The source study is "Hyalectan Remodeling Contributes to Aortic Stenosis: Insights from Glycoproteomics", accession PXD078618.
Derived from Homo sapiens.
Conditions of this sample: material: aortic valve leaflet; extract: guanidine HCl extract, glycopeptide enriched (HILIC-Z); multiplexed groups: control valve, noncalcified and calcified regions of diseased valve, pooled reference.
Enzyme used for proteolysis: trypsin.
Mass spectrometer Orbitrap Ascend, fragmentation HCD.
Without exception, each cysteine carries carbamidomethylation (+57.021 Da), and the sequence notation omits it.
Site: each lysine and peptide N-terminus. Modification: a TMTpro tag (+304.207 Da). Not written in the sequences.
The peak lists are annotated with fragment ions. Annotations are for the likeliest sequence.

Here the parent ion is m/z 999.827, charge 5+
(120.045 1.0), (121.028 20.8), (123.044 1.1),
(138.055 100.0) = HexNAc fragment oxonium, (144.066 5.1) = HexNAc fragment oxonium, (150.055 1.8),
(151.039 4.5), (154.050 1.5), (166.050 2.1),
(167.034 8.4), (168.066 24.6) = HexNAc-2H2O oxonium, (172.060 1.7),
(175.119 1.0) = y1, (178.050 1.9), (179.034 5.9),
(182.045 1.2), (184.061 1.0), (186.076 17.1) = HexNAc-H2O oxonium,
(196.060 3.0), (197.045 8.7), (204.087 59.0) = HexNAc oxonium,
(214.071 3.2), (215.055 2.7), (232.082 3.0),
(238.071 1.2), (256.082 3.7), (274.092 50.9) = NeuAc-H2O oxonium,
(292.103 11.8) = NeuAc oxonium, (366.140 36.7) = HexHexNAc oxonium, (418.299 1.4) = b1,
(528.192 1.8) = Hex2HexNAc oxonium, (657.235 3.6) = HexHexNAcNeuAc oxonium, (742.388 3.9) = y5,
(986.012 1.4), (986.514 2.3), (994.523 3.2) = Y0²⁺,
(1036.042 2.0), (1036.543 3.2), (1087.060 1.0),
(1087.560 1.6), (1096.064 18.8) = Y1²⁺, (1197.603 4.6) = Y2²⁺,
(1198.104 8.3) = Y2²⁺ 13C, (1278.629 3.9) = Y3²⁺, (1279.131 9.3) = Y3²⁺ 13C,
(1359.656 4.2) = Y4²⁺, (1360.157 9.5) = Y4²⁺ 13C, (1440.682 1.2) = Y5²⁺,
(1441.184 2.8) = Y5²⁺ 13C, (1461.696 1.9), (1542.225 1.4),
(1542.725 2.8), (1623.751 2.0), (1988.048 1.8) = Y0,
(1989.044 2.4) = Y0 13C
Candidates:
* LANLTQGEDQYYLR, glycosylated (about 3007 Da of glycan, composition uncertain)	0.90